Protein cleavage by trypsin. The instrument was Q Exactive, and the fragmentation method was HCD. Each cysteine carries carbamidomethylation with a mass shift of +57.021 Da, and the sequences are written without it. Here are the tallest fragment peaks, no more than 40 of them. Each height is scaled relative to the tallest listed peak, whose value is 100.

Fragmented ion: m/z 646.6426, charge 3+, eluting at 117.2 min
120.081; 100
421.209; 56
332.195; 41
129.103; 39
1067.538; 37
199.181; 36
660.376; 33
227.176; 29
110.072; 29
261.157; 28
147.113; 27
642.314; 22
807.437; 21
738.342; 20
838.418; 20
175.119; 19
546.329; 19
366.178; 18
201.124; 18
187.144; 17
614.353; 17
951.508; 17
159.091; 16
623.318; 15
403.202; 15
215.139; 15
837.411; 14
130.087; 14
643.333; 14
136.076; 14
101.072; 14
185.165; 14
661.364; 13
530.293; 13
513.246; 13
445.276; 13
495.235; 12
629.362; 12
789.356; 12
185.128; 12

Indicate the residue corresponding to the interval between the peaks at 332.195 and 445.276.
The difference is 113.081, which corresponds to leucine or isoleucine (L/I), residue mass 113.084.

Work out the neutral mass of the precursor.
The expression (m/z − 1.00728) × 3 evaluates to 1936.906 Da.

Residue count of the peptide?
16 residues in total.

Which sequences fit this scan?
EVHFFENNNFNTIANK
Est. probability: 0.99

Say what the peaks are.
y1 +K (147.113) | y2 +N (261.157) | y3 +A (332.195) | y4 +I (445.276) | y5 +T (546.329) | y6 +N (660.376) | y7 +F (807.437) | b3 +EVH (366.178) | b4 +F (513.246) | b6 +FE (789.356) | y1-18 (129.103) | y1-17 (130.087) | y6-17 (643.333) | b4-18 (495.235) | b5-18 (642.314) | a2 (201.124) | internal IA (185.128) | internal TI-28 (187.144) | internal TI (215.139) | imm. H (110.072) | imm. F (120.081)